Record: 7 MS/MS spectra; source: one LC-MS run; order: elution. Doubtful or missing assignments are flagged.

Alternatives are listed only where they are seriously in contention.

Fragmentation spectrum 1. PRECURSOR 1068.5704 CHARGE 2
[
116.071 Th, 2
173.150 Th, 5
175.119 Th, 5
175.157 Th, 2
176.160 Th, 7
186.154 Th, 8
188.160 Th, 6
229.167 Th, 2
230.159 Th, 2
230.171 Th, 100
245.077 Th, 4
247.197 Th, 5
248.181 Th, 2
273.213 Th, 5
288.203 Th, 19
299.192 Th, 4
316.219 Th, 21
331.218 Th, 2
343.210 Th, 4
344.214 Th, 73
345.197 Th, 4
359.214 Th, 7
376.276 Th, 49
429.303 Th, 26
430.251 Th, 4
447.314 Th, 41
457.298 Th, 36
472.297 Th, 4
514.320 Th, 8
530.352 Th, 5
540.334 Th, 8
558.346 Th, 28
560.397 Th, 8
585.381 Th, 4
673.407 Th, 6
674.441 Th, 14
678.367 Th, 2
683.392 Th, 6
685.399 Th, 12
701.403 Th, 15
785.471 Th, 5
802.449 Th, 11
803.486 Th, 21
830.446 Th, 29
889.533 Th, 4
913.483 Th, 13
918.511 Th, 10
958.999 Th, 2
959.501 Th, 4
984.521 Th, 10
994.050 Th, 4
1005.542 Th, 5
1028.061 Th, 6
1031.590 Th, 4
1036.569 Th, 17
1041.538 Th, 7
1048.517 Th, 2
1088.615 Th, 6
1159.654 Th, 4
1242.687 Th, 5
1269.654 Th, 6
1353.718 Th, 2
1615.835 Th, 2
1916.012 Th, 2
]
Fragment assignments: {"y1 +K[TMT6plex]": 376.276, "y2 +A": 447.314, "y3 +I": 560.397, "y4 +N": 674.441, "y5 +E": 803.486, "y6 +D": 918.511, "y7 +L": 1031.590, "y8 +G": 1088.615, "y9 +A": 1159.654, "b1 +[TMT6plex]-N": 344.214, "b2 +L": 457.298, "b3 +T": 558.346, "b4 +E[Methyl]": 701.403, "b5 +E": 830.446, "b7 +M[Oxidation]A": 1048.517, "y5-H2O": 785.471, "y10-CH4SO": 1242.687, "y13-CH4SO": 1615.835, "b3-H2O": 540.334, "b4-H2O": 683.392, "b6-CH4SO": 913.483, "b7-CH4SO": 984.521, "b8-CH4SO": 1041.538, "b10-CH4SO": 1269.654, "a1": 316.219, "a2": 429.303, "a3": 530.352, "a4": 673.407, "a5": 802.449, "prec-CH4SO++": 1036.569, "internal DE": 245.077, "whole tag": 230.171}
Peptide matches:
#1 [TMT6plex]-NLTE[Methyl]EM[Oxidation]AGLDENIAK[TMT6plex], 0.90
Mods: a TMT 6/10/11-plex tag on the N-terminus, methylation on E4, oxidation on M6 and a TMT 6/10/11-plex tag on K15; Elemental formula: C85[13C]8H156N20[15N]2O32S; Mass error: +3.6 ppm; Share of listed intensity explained: 79%; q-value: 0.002; Stretches of unproven order: none

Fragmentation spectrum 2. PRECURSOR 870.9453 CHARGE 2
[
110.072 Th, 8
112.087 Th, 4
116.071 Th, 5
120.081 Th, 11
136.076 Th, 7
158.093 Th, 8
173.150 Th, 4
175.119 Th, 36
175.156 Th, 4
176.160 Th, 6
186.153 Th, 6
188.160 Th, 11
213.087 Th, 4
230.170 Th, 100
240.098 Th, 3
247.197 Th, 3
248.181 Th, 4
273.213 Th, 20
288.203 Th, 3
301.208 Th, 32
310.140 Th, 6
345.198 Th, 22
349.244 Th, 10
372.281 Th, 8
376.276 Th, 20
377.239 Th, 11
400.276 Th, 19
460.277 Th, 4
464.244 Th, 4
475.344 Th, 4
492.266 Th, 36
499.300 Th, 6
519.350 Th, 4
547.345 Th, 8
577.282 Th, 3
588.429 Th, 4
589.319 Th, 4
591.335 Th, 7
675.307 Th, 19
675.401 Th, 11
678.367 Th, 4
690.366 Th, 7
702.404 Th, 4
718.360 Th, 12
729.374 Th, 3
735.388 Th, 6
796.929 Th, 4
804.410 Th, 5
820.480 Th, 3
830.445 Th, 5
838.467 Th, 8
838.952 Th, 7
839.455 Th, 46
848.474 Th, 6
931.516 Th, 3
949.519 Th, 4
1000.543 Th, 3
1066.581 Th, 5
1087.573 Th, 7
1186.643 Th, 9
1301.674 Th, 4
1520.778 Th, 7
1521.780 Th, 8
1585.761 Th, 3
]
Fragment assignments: {"y1 +R": 175.119, "y5": 675.307, "b1 +[TMT6plex]-A": 301.208, "b2 +V": 400.276, "b3 +F": 547.345, "b4 +Q": 675.401, "b5 +Y": 838.467, "b7 +ID": 1066.581, "y1-NH3": 158.093, "a1": 273.213, "a2": 372.281, "a3": 519.350, "immonium R-NH3": 112.087, "immonium F": 120.081, "immonium Y": 136.076, "whole tag": 230.170}
Peptide matches:
#1 [TMT6plex]-AVFQYIDE[Methyl]NQDR, 0.75
#2 [TMT6plex]-AVFQYIDENQD[Methyl]R, 0.15
#3 something else, 0.10
The site of the modification is ambiguous.
From protein: Cytosolic non-specific dipeptidase (Cndp2, Q9D1A2)

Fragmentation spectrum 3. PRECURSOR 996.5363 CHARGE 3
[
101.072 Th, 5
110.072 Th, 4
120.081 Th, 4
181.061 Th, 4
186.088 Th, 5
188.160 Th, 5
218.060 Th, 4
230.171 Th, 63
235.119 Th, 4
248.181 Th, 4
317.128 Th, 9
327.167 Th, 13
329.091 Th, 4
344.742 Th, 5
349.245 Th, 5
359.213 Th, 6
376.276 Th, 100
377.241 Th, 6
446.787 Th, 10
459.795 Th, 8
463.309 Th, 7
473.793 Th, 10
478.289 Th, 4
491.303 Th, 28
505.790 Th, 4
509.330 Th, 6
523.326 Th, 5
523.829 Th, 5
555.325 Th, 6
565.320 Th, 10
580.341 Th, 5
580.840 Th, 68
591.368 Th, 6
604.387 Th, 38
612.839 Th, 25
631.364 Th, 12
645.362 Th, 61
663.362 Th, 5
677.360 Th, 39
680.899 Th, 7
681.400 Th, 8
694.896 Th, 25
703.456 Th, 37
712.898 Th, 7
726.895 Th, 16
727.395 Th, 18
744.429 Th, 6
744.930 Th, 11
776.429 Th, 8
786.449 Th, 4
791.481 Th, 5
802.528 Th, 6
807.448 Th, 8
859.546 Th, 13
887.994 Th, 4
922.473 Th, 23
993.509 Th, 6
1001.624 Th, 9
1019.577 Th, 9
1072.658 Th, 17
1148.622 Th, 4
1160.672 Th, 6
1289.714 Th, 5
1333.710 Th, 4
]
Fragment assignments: {"y1 +K[TMT6plex]": 376.276, "y2 +D": 491.303, "y3 +L": 604.387, "y4 +V": 703.456, "y5 +V": 802.528, "y6 +G": 859.546, "y7 +C[Carbamidomethyl]": 1019.577, "y8 +E": 1148.622, "y10 +GQ": 1333.710, "b1 +[TMT6plex]-E": 359.213, "b4++ +K[TMT6plex]M[Oxidation]F": 505.790, "b5++ +V": 555.325, "b6++ +D": 612.839, "b7++ +E": 677.360, "b8++ +V": 726.895, "b9++ +V": 776.429, "b6-CH4SO": 1160.672, "b7-CH4SO": 1289.714, "internal C[Carbamidomethyl]GV": 317.128, "immonium Q": 101.072, "immonium F": 120.081, "whole tag": 230.171, "b8++ 13C": 727.395}
Peptide matches:
#1 [TMT6plex]-EK[TMT6plex]M[Oxidation]FVDEVVTGQEC[Carbamidomethyl]GVVLDK[TMT6plex] isolated at M+2, 0.99
Mods: a TMT 6/10/11-plex tag on the N-terminus, a TMT 6/10/11-plex tag on K2, oxidation on M3, carbamidomethylation on C14 and a TMT 6/10/11-plex tag on K20; Elemental formula: C122[13C]12H220N27[15N]3O41S2; Share of listed intensity explained: 52%; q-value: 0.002; From protein: Alanine--tRNA ligase, cytoplasmic (Aars1, Q8BGQ7); Stretches of unproven order: K2-F4, G11-Q12

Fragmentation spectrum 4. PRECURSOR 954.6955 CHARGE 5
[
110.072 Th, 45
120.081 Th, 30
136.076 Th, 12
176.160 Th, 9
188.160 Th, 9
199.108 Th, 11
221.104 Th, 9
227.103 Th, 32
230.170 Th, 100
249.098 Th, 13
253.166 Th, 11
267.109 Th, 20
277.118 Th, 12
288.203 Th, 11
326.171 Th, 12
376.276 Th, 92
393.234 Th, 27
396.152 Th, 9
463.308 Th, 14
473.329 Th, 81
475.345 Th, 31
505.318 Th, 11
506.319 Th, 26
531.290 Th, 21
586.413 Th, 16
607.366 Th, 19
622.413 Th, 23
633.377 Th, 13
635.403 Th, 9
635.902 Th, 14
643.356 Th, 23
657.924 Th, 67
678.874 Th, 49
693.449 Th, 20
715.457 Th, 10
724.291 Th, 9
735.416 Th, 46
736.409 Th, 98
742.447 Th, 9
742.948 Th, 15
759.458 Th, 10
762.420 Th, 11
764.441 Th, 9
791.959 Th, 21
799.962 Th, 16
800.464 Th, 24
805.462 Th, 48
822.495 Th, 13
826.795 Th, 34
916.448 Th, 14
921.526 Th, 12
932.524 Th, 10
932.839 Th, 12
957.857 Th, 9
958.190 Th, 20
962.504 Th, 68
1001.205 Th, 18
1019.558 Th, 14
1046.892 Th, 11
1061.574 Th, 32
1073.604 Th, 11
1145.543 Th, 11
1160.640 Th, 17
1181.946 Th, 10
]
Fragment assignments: {"y1 +K[TMT6plex]": 376.276, "y2 +P": 473.329, "y3 +L": 586.413, "y4 +E": 715.457, "y7++ +K[TMT6plex]EI": 657.924, "y12++": 932.524, "y17+++": 826.795, "b1 +[TMT6plex]-Y": 393.234, "b2 +I": 506.319, "b3 +T": 607.366, "b4 +E": 736.409, "b6 +PE": 962.504, "b7 +V": 1061.574, "b8 +V": 1160.640, "b13++": 916.448, "internal EP-CO": 199.108, "internal EP": 227.103, "internal EH-H2O": 249.098, "internal EH": 267.109, "internal FE": 277.118, "internal PEV": 326.171, "internal EEH": 396.152, "immonium H": 110.072, "immonium F": 120.081, "immonium Y": 136.076, "whole tag": 230.170}
Peptide matches:
#1 [TMT6plex]-YITEPEVVFEEHEVNEDIRPM[Oxidation]TAFESDK[TMT6plex]EIELPK[TMT6plex] isolated at M+3, 0.60
#2 [TMT6plex]-YITEPEVVFEEHEVN[Deamidated]EDIRPM[Oxidation]TAFESDK[TMT6plex]EIELPK[TMT6plex] isolated at M+2, 0.25
#3 [TMT6plex]-YITEPEVVFEEHEVNEDIRP[Oxidation]MTAFESDK[TMT6plex]EIELPK[TMT6plex] isolated at M+3, 0.05
From protein: G-rich sequence factor 1 (Grsf1, Q8C5Q4)

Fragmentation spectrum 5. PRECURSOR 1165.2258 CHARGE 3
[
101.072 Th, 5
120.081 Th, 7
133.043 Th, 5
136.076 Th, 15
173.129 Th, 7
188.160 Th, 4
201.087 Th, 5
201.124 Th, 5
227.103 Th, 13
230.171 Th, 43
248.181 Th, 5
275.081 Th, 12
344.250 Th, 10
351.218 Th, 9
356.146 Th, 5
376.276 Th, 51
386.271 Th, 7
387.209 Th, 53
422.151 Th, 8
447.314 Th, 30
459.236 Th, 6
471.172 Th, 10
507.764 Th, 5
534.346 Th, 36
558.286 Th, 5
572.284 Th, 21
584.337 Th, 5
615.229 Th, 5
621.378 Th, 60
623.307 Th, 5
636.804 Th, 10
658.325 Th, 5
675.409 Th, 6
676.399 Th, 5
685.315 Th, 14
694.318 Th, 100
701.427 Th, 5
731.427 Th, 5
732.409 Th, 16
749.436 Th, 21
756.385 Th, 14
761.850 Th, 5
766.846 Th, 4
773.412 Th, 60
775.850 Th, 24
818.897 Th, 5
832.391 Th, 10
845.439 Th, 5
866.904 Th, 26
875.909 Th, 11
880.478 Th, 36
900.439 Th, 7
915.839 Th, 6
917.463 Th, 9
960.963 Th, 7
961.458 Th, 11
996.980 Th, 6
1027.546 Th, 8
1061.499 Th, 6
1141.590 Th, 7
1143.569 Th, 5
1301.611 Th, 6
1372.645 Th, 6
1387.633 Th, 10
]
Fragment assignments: {"y1 +K[TMT6plex]": 376.276, "y2 +A": 447.314, "y3 +S": 534.346, "y4 +S": 621.378, "y5 +Q": 749.436, "y6 +M": 880.478, "y7 +F": 1027.546, "y8 +N": 1141.590, "y9 +C[Carbamidomethyl]": 1301.611, "y10 +A": 1372.645, "b1 +[TMT6plex]-R": 386.271, "b6": 773.412, "b6++": 387.209, "b8 +SG": 917.463, "b8++": 459.236, "b9++ +P": 507.764, "b10 +E": 1143.569, "b10++": 572.284, "b11++ +E": 636.804, "b12 +D": 1387.633, "b12++": 694.318, "b13++ +Y": 775.850, "b14++ +L": 832.391, "b15++ +S": 875.909, "b17++ +LG": 960.963, "y5-H2O": 731.427, "y5-NH3": 732.409, "b4-NH3": 584.337, "b6-NH3": 756.385, "b8-NH3": 900.439, "b12-H2O++": 685.315, "b13-H2O++": 766.846, "b15-H2O++": 866.904, "internal LS-CO": 173.129, "internal AE": 201.087, "internal LS": 201.124, "internal PE": 227.103, "internal C[Carbamidomethyl]N": 275.081, "internal PEE": 356.146, "internal C[Carbamidomethyl]NF": 422.151, "internal PEED": 471.172, "immonium Q": 101.072, "immonium F": 120.081, "immonium C(cam)": 133.043, "immonium Y": 136.076, "whole tag": 230.171, "b17++ 13C": 961.458}
Peptide matches:
#1 [TMT6plex]-RGTGGDSGPEEDYLSLGAEAC[Carbamidomethyl]NFMQSSAK[TMT6plex] isolated at M+1, 0.99
Mods: a TMT 6/10/11-plex tag on the N-terminus, carbamidomethylation on C21 and a TMT 6/10/11-plex tag on K29; Elemental formula: C140[13C]8H232N38[15N]2O53S2; Share of listed intensity explained: 90%; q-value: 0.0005; From protein: Synaptopodin-2 (Synpo2, Q91YE8); Stretches of unproven order: G2-D6, S7-G8, L16-G17, A18-E19

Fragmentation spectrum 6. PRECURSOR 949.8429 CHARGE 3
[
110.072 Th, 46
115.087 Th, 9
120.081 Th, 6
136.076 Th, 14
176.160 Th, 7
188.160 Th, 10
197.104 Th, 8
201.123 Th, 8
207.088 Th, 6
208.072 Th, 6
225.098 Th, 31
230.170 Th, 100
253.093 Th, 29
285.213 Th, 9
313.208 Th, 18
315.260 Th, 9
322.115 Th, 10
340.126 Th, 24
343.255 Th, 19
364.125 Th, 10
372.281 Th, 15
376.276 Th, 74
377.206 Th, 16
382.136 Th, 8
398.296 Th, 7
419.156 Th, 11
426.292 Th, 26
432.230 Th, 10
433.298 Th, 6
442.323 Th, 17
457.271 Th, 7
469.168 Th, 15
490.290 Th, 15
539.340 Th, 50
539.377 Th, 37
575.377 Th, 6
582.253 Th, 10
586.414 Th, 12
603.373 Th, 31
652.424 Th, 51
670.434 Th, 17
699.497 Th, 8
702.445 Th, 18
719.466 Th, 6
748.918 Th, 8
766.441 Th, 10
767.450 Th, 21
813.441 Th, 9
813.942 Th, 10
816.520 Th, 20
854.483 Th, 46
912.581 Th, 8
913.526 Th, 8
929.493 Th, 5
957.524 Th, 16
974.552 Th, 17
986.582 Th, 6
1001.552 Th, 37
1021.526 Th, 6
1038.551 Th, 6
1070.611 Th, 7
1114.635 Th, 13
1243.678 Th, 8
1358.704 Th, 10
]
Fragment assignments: {"y1 +K[TMT6plex]": 376.276, "y2 +Y": 539.340, "y3 +I": 652.424, "y4 +D": 767.450, "y5 +S": 854.483, "y6 +F": 1001.552, "y7 +L": 1114.635, "y8 +E": 1243.678, "y9 +D": 1358.704, "b1 +[TMT6plex]-M[Oxidation]": 377.206, "b2 +I": 490.290, "b3 +I": 603.373, "b4 +Y": 766.441, "b2-CH4SO": 426.292, "b3-CH4SO": 539.377, "a3": 575.377, "internal SH-CO": 197.104, "internal IS": 201.123, "internal SH-H2O": 207.088, "internal SH": 225.098, "internal HD": 253.093, "internal SHD-H2O": 322.115, "internal SHD": 340.126, "internal HDE-H2O": 364.125, "internal HDE": 382.136, "internal SHDE": 469.168, "immonium H": 110.072, "immonium F": 120.081, "immonium Y": 136.076, "whole tag": 230.170}
Peptide matches:
#1 [TMT6plex]-M[Oxidation]IIYRDLISHDELFSDIYK[TMT6plex] isolated at M+2, 0.90
Mods: a TMT 6/10/11-plex tag on the N-terminus, oxidation on M1 and a TMT 6/10/11-plex tag on K19; Elemental formula: C125[13C]8H207N27[15N]2O37S; Share of listed intensity explained: 68%; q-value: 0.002; From protein: Translationally-controlled tumor protein (Tpt1, P63028); Stretches of unproven order: R5-H10

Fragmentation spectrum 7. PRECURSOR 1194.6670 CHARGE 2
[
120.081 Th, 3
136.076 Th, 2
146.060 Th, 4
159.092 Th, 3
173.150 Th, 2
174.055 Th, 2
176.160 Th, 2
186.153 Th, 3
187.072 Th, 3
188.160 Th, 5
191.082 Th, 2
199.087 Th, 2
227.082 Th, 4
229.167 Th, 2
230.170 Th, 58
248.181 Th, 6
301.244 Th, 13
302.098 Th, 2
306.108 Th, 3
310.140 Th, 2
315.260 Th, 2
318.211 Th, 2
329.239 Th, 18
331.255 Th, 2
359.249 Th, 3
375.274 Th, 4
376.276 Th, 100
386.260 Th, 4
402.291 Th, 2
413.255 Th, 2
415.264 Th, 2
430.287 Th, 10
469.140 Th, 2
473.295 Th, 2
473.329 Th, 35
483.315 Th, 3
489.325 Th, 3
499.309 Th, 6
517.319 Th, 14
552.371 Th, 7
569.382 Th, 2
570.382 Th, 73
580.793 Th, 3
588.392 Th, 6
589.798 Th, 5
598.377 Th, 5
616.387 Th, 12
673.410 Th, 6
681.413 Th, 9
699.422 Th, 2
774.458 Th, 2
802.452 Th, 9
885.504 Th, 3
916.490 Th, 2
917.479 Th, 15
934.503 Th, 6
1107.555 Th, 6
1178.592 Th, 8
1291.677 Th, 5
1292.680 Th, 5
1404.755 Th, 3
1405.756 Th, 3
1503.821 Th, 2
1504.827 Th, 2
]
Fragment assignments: {"y1 +K[TMT6plex]": 376.276, "y2 +P": 473.329, "y3 +P": 570.382, "y4 +E": 699.422, "y5 +W": 885.504, "b1 +[TMT6plex]-V": 329.239, "b2 +T": 430.287, "b3 +S": 517.319, "b4 +V": 616.387, "b5 +G": 673.410, "b6 +E": 802.452, "b7 +D": 917.479, "b8 +W[Trp->Kynurenin]": 1107.555, "b9 +A": 1178.592, "b10 +I": 1291.677, "b11 +L": 1404.755, "b12 +V": 1503.821, "y1-NH3": 359.249, "y3-H2O": 552.371, "y4-H2O": 681.413, "b3-H2O": 499.309, "b4-H2O": 598.377, "a1": 301.244, "a2": 402.291, "a3": 489.325, "a4": 588.392, "a6": 774.458, "internal GE": 187.072, "internal GED": 302.098, "internal DW[Trp->Kynurenin]": 306.108, "immonium W": 159.092, "whole tag": 230.170, "b10 13C": 1292.680, "b11 13C": 1405.756, "b12 13C": 1504.827}
Peptide matches:
#1 [TMT6plex]-VTSVGEDW[Trp->Kynurenin]AILVWEPPK[TMT6plex], 0.90
Mods: a TMT 6/10/11-plex tag on the N-terminus, oxidation to kynurenine on W8 and a TMT 6/10/11-plex tag on K17; Elemental formula: C106[13C]8H176N22[15N]2O31; Mass error: +2.2 ppm; Share of listed intensity explained: 85%; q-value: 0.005; From protein: Myosin-binding protein C, fast-type (Mybpc2, Q5XKE0); Stretches of unproven order: none

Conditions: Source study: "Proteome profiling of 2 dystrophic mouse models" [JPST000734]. Species sampled: Mus musculus. Proteins were cut into peptides with trypsin. Peptides were fragmented with HCD and the spectra were recorded on Q Exactive.